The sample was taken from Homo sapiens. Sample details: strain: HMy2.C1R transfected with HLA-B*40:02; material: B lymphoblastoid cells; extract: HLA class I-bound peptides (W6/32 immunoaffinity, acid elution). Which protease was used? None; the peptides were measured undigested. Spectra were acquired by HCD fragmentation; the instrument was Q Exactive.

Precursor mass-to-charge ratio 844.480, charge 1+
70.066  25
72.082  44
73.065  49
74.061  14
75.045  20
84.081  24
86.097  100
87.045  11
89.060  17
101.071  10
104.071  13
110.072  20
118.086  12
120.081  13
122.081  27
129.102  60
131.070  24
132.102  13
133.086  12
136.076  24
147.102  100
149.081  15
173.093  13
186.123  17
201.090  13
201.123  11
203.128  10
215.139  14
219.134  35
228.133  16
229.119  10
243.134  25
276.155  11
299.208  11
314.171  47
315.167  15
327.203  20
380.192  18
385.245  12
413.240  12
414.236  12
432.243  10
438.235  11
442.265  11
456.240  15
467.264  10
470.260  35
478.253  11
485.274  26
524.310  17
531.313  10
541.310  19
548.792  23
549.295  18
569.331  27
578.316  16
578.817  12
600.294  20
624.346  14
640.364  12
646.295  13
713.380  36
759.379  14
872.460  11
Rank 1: LEAVGVASV
Reliability: 0.99
Other contenders: -
Mods: none
Calculated mass: 843.4702 Da
Protein's organism: Homo sapiens
Residues whose order the peaks leave open: L1-E2
Identified fragments: y1 = 118.086, y3 = 276.155, y5 = 432.243, y6 = 531.313, b2 = 243.134, b3 = 314.171, b4 = 413.240, b5 = 470.260, b6 = 569.331, b7 = 640.364, y5-18 = 414.236, y8-18 = 713.380, a2 = 215.139, a4 = 385.245, a5 = 442.265, int AVG = 228.133, int GVAS = 315.167, int AVGV = 327.203, imm V = 72.082, imm L/I = 86.097